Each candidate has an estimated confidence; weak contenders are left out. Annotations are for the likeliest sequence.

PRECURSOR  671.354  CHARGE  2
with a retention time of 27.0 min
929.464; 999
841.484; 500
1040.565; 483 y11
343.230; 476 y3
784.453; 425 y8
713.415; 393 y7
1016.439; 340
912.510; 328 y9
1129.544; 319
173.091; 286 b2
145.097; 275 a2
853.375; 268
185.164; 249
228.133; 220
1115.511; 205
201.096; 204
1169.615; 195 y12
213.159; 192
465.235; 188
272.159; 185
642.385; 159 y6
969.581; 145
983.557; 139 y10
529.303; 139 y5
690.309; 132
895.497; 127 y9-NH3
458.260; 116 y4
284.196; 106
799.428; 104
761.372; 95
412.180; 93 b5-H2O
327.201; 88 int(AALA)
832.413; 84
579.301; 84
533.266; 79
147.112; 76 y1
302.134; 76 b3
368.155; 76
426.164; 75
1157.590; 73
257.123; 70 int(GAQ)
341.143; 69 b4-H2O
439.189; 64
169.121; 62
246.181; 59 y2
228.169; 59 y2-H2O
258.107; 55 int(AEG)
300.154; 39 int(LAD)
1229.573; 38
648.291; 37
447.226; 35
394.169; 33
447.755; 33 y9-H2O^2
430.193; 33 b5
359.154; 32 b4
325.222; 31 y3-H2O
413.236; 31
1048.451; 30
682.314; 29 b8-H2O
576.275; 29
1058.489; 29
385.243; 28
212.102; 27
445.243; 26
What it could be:
1) TAEGAQAALADPVK, confident
Elemental formula: C57H96N16O21; Monoisotopic mass: 1340.6936 Da; Source protein: UBP1-associated protein 2C (UBA2C, Q9LKA4); Precursor neutral mass: 1340.693 Da; Stretches of unproven order: T1-A2

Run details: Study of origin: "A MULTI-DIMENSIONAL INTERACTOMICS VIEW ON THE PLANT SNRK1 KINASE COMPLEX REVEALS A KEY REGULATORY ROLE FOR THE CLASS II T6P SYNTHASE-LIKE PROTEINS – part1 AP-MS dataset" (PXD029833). Species of origin: Arabidopsis thaliana. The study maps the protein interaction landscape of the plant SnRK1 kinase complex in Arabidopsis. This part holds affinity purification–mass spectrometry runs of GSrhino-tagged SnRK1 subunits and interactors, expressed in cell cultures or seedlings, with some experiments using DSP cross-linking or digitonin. The digestion used trypsin.